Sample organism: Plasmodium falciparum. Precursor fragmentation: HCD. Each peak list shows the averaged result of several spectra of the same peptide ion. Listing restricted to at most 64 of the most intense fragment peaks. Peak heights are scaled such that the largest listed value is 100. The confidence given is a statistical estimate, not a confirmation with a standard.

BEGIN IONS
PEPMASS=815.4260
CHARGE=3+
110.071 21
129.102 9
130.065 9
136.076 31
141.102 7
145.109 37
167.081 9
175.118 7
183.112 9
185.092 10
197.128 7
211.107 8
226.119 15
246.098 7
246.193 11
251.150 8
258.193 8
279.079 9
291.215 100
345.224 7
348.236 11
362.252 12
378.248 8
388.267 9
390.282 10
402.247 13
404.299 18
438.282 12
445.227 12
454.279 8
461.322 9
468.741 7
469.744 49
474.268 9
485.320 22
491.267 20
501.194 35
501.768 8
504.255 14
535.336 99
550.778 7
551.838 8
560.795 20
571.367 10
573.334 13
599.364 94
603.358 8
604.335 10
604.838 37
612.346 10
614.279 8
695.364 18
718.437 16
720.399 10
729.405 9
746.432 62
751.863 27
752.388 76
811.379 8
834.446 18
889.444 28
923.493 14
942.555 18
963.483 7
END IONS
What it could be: {"[iTRAQ4plex]-IINNFPVPSSNDIHGC[Carbamidomethyl]PFK[iTRAQ4plex]": "very high"}
Molecular formula: C105[13C]6H170N28[15N]2O30S | Share of listed intensity explained: 60% | Bonds covered: 12 of 18
Assigned peaks: 110.07: Imm-H | 145.11: cleaved tag | 167.08: internal-PS-H2O | 185.09: internal-PS | 197.13: internal-PV | 251.15: internal-IH | 258.19: b1 | 291.22: y1 | 438.28: y2 | 445.23: y6++ | 485.32: b3 | 501.19: internal-PSSND | 501.77: y7++ | 535.34: y3 | 571.37: a4 | 599.36: b4 | 614.28: internal-PSSNDI | 695.36: y4 | 718.44: a5 | 729.41: b5-NH3 | 746.43: b5 | 751.86: y12++ | 752.39: y5 | 889.44: y6 | 942.56: b7